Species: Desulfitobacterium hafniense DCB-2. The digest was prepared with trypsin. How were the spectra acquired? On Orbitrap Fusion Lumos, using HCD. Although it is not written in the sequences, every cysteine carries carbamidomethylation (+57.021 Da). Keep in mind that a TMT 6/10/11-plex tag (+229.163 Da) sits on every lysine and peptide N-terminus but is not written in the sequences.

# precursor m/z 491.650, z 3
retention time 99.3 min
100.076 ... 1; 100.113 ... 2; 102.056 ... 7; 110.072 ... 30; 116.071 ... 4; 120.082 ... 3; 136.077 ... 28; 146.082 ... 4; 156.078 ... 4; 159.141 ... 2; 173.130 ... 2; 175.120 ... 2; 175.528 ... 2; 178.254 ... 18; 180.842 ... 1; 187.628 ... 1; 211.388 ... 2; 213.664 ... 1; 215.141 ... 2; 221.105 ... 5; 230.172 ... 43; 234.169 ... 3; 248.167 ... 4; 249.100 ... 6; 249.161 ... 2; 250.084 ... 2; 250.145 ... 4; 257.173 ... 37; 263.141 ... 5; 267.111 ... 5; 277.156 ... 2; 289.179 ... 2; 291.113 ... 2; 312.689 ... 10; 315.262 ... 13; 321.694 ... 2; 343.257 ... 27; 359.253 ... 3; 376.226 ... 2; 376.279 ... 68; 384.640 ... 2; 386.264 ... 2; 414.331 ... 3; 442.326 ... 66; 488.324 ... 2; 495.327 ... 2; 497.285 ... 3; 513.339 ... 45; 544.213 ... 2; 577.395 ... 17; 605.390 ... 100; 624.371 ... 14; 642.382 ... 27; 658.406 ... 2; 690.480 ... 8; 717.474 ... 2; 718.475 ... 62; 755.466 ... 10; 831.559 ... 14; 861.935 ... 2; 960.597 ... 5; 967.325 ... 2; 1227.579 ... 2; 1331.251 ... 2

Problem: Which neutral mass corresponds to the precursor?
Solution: 1471.928 Da [(m/z − 1.00728) × 3].

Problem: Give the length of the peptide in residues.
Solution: Residues: 8.

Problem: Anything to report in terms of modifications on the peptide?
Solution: No reportable modification.

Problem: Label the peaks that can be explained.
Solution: 605.39 b3, 376.28 y1, 442.33 b2, 718.48 b4, 513.34 y2, 230.17 whole tag, 257.17 y2++, 110.07 Imm-H, 136.08 Imm-Y, 642.38 y3, 343.26 b1, 577.40 a3, 831.56 b5, 624.37 y3-H2O, 315.26 a1, 755.47 y4, 312.69 y3-H2O++, 690.48 a4, 102.06 Imm-E, 249.10 internal EH-H2O, 263.14 internal VY, 267.11 internal EH, 960.60 b6, 414.33 a2, 359.25 y1-NH3, 376.23 internal VYL, 321.69 y3++, 277.16 internal YL, 495.33 y2-H2O, 249.16 internal YL-CO

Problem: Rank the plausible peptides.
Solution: IVYLLEHK
Confidence: secure
Not ruled out: -